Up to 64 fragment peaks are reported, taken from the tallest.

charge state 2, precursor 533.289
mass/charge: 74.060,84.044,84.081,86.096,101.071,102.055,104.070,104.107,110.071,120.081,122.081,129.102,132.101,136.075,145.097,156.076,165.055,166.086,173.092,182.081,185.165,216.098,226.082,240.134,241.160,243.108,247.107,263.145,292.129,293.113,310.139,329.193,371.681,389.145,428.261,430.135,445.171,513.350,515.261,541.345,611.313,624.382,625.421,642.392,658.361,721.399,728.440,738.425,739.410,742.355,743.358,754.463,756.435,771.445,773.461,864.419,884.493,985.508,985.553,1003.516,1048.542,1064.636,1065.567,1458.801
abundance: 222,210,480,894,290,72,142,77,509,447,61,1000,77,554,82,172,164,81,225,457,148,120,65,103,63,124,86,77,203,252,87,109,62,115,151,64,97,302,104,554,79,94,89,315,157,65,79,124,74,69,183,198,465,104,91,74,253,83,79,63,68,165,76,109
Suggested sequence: TARVITNQY
Certainty: high
Modifications: none
Formula: C46H76N14O15
Calculated mass: 1064.5615 Da
Share of listed intensity explained: 52%
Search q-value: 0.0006
From protein: PDZ and LIM domain protein 1 (PDLIM1, O00151)
Location: 136-144
Organism: Homo sapiens
Neutral mass: 1064.563 Da
Residues the ladder does not order: T1-A2
Assignments: 86.096: immonium L/I; 136.075: immonium Y; 541.345: b5+; 756.435: b7+; 182.081: y1+; 642.392: b6+; 513.350: a5+; 101.071: immonium Q; 884.493: b8+; 293.113: y2-NH3+; 173.092: b2+; 74.060: a1+; 84.044: immonium Q-NH3; 292.129: y2-H2O+; 428.261: b4+; 738.425: b7-H2O+; 243.108: internal-NQ; 216.098: internal-TN; 329.193: b3+; 624.382: b6-H2O+; 310.139: y2+; 145.097: a2+; 728.440: a7+; 1065.567: precursor+; 739.410: b7-NH3+

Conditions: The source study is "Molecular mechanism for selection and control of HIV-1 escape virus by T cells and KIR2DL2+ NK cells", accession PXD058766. Organisms in this study: Homo sapiens and Human immunodeficiency virus 1. Sample details: strain: CD4.221-C*12:02; material: B lymphoblastoid cells; treatment: HIV-1 NL4-3 infection; genotype: virus wild type; time: 3 days post infection; extract: HLA class I peptides (W6/32 immunoprecipitation); fraction: odd fraction pool. These are peptides measured without any protease digest. Instrument: Q Exactive HF.